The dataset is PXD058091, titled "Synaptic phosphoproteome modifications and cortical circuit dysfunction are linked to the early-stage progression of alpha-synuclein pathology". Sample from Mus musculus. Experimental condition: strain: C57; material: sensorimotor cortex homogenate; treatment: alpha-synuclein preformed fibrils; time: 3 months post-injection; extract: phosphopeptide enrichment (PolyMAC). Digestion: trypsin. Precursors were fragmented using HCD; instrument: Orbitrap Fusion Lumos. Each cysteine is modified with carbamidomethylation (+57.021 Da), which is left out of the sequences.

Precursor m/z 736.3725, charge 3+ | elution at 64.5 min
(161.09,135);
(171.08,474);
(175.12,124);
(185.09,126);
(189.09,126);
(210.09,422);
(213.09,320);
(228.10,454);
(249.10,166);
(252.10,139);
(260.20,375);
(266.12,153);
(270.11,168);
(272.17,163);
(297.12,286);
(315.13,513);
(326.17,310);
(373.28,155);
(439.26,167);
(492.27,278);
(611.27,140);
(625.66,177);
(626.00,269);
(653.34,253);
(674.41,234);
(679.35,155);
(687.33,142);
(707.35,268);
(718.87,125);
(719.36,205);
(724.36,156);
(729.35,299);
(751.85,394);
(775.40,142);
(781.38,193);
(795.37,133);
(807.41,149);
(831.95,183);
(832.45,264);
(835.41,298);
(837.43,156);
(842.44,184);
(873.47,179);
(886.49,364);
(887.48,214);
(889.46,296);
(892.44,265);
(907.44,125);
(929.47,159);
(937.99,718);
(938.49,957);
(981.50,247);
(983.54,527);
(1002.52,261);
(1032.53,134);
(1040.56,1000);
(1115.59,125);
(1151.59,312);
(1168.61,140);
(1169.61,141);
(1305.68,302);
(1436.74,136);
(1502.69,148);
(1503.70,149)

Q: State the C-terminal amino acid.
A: Residue: lysine (K).

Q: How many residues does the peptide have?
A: 21 residues long.

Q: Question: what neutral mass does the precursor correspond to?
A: A neutral mass of 2206.096 Da follows from (m/z − 1.00728) × 3.

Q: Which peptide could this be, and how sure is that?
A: GSTSPDLLMHQGPPDTAEIIK
ID confidence: near certain, 99%

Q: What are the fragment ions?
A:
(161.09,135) [internal-ST-CO];
(171.08,474) [internal-ST-H2O];
(175.12,124) [?];
(185.09,126) [internal-SP];
(189.09,126) [internal-ST];
(210.09,422) [?];
(213.09,320) [internal-PD];
(228.10,454) [b3-H2O];
(249.10,166) [?];
(252.10,139) [?];
(260.20,375) [y2];
(266.12,153) [internal-HQ];
(270.11,168) [?];
(272.17,163) [?];
(297.12,286) [?];
(315.13,513) [b4-H2O];
(326.17,310) [internal-PDL];
(373.28,155) [y3];
(439.26,167) [internal-PDLL];
(492.27,278) [y9^2];
(611.27,140) [internal-PPDTAE];
(625.66,177) [?];
(626.00,269) [?];
(653.34,253) [y12^2];
(674.41,234) [y6];
(679.35,155) [?];
(687.33,142) [?];
(707.35,268) [internal-PDLLMH];
(718.87,125) [y13^2];
(719.36,205) [?];
(724.36,156) [?];
(729.35,299) [?];
(751.85,394) [?];
(775.40,142) [y14^2];
(781.38,193) [?];
(795.37,133) [?];
(807.41,149) [?];
(831.95,183) [y15^2];
(832.45,264) [y15^2 13C];
(835.41,298) [?];
(837.43,156) [?];
(842.44,184) [?];
(873.47,179) [?];
(886.49,364) [y8];
(887.48,214) [?];
(889.46,296) [y16^2];
(892.44,265) [?];
(907.44,125) [?];
(929.47,159) [y17-NH3^2];
(937.99,718) [y17^2];
(938.49,957) [y17^2 13C];
(981.50,247) [y18^2];
(983.54,527) [y9];
(1002.52,261) [?];
(1032.53,134) [?];
(1040.56,1000) [y10];
(1115.59,125) [?];
(1151.59,312) [y11-NH3];
(1168.61,140) [y11];
(1169.61,141) [y11 13C];
(1305.68,302) [y12];
(1436.74,136) [y13];
(1502.69,148) [?];
(1503.70,149) [?]